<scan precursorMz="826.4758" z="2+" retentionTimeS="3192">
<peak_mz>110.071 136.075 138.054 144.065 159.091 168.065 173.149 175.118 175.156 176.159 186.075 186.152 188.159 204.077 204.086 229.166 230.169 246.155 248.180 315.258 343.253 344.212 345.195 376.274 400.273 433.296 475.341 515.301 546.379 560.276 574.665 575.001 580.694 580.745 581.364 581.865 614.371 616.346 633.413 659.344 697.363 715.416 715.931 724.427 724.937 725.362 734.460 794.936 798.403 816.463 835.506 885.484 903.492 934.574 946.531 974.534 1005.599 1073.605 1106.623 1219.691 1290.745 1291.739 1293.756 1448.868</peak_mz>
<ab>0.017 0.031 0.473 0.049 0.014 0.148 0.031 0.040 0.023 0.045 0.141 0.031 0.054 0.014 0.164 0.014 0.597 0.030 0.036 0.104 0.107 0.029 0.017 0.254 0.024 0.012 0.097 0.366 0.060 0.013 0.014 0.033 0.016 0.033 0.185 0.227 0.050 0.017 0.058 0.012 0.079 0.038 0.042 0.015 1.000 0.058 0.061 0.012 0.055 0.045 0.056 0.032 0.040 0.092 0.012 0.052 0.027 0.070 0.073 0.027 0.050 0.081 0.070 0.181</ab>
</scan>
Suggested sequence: [TMT6plex]-IGDVTTSAVK[TMT6plex] plus O-linked sugar of composition HexNAc1 (+203.079 Da), site not determined
Confidence: 90%
Identified fragments: {"376.274": "y1", "475.341": "y2", "546.379": "y3", "633.413": "y4", "734.460": "y5", "835.506": "y6", "934.574": "y7", "1106.623": "y9", "343.253": "b1", "400.273": "b2", "515.301": "b3", "614.371": "b4", "715.416": "b5", "816.463": "b6", "903.492": "b7", "974.534": "b8", "1073.605": "b9", "885.484": "b7-H2O", "315.258": "a1", "946.531": "a8", "138.054": "HexNAc fragment oxonium", "144.065": "HexNAc fragment oxonium", "168.065": "HexNAc-2H2O oxonium", "186.075": "HexNAc-H2O oxonium", "204.086": "HexNAc oxonium", "724.937": "Y0++", "1448.868": "Y0", "230.169": "cleaved tag"}

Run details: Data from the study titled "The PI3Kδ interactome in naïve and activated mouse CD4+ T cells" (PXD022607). Sampled organism(s): Mus musculus. Experimental condition: material: CD4+ T cell blasts; extract: streptavidin affinity purification; mixed: p110δ-AviTag vs control pull-down, unstimulated vs TCR-stimulated. The enzyme used for digestion was trypsin. The instrument in this experiment was Q Exactive Plus; ions were fragmented by HCD.